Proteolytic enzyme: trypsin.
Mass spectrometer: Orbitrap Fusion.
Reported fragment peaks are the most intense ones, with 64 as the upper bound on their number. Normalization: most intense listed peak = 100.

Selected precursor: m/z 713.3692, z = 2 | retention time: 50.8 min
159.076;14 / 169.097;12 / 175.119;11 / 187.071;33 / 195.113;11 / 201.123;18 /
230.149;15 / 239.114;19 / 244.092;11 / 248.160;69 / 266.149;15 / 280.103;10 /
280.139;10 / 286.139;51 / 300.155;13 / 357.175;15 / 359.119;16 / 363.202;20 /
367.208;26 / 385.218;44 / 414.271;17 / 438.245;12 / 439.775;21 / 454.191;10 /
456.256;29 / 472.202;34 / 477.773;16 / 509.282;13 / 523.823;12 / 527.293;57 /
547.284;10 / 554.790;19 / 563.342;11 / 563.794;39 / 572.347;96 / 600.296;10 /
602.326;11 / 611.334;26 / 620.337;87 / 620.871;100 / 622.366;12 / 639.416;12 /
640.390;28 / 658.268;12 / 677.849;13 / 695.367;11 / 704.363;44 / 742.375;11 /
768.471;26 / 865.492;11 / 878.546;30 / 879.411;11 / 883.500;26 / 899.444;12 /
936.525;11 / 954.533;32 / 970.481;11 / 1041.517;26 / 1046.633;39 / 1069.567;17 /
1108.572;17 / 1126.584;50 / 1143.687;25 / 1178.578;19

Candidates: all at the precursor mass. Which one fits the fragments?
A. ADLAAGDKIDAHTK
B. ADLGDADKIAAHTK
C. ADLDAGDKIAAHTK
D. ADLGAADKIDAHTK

Best fit: B
Compare the matched b and y ions: 13 for A, 22 for B, 18 for C and 15 for D.

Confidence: very high, 99%
Marked peaks: y2 = 248.160, y3 = 385.218, y4 = 456.256, y5 = 527.293, y7 = 768.471, y8 = 883.500, y9 = 954.533, y9++ = 477.773, y10 = 1069.567, y11 = 1126.584, y11++ = 563.794, y12++ = 620.337, y13++ = 677.849, b2 = 187.071, b3 = 300.155, b4 = 357.175, b5 = 472.202, b7 = 658.268, b9 = 899.444, b10 = 970.481, b11 = 1041.517, b12 = 1178.578, y2-H2O = 230.149, y3-H2O = 367.208, y4-H2O = 438.245, y5-H2O = 509.282, y6-H2O = 622.366, y8-H2O = 865.492, y9-H2O = 936.525, y11-H2O = 1108.572, y11-H2O++ = 554.790, y12-H2O++ = 611.334, b5-H2O = 454.191, a2 = 159.076, precursor-H2O++ = 704.363, internal-HT = 239.114, internal-GDA = 244.092, internal-AAH = 280.139, internal-DLG = 286.139, internal-GDAD = 359.119
Likely co-fragmented peptide: VSPPPAPAAPKPAVK (2+), giving y4 = 414.271, y6 = 639.416, y9 = 878.546, y11 = 1046.633, y12 = 1143.687